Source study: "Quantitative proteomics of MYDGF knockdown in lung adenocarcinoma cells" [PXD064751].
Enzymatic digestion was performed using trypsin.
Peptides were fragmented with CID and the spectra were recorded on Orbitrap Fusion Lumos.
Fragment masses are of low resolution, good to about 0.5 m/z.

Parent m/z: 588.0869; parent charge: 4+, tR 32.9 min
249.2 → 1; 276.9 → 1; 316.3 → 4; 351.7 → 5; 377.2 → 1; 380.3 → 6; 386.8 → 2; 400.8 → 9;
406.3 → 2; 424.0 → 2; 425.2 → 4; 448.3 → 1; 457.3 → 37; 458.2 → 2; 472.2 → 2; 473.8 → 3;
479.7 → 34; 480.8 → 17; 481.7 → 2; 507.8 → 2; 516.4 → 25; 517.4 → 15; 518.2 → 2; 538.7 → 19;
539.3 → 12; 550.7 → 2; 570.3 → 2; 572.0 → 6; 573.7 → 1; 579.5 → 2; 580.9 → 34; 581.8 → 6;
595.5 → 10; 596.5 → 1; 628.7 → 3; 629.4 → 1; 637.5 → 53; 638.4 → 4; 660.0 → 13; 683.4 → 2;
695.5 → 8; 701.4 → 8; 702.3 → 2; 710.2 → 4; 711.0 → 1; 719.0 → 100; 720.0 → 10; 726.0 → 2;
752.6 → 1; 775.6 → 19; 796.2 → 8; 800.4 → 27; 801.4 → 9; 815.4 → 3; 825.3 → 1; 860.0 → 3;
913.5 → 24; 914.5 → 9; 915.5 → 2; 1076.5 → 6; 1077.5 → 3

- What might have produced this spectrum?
  1) [TMT6plex]-VEAGDVIYIEANSGAVK[TMT6plex]R | 0.99

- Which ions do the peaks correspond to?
  316.3 = y(3)++ | 351.7 = y(4)++ | 380.3 = y(5)++ | 400.8 = b(6)++ | 425.2 = y(10)+++ | 457.3 = b(7)++ | 479.7 = y(11)+++ | 516.4 = y(8)++ | 538.7 = b(8)++ | 572.0 = y(9)-H2O++ | 580.9 = y(9)++ | 595.5 = b(9)++ | 637.5 = y(10)++ | 660.0 = b(10)++ | 695.5 = b(11)++ | 701.4 = b(5)+ | 702.3 = b(5)+ 13C | 719.0 = y(11)++ | 775.6 = y(12)++ | 796.2 = b(13)++ | 800.4 = b(6)+ | 801.4 = b(6)+ 13C | 815.4 = b(14)-H2O++ | 860.0 = b(15)++ | 913.5 = b(7)+ | 914.5 = b(7)+ 13C | 1076.5 = b(8)+ | 1077.5 = b(8)+ 13C

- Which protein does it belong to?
  RuvB-like 1 (RUVBL1, Q9Y265), residues 185 to 202.